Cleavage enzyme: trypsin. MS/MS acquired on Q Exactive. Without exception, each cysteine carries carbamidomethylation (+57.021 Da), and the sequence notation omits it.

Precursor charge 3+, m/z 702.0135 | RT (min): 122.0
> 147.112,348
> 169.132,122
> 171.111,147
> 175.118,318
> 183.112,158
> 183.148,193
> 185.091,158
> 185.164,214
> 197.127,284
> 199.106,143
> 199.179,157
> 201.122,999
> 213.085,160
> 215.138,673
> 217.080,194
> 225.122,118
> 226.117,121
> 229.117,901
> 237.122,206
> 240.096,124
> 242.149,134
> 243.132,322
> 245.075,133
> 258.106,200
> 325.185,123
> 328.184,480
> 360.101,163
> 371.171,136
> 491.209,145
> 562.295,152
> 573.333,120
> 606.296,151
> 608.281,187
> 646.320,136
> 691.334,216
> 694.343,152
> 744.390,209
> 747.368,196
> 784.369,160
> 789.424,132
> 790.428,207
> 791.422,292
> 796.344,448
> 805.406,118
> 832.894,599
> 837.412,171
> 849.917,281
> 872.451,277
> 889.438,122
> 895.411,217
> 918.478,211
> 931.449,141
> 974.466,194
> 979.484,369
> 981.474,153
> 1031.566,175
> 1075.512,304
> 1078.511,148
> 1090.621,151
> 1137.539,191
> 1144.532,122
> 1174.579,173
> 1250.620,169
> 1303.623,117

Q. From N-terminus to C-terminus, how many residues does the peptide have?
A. 19 residues long.

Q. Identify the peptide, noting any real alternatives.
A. ELYPDVHLEIVGMSTTGDK (very strong, 99%)

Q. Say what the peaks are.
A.
| m/z | ion |
|---|---|
| 215.138 | a2 |
| 796.344 | y8 |
| 147.112 | y1 |
| 243.132 | b2 |
| 849.917 | y16 2+ |
| 895.411 | y9 |
| 691.334 | int. PDVHLE |
| 1137.539 | y11 |
| 608.281 | y6 |
| 1250.620 | y12 |
| 694.343 | y13 2+ |
| 562.295 | int. PDVHL |
| 1078.511 | b9-H2O |
| 931.449 | y17 2+ |
| 225.122 | b2-H2O |
Likely interfering peptide: GWSLSPDGYYSFTSQQQR, 3+, precursor 702.99. Ions: y1 175.118, y5 646.320, y6 747.368, y8 981.474, y9 1144.532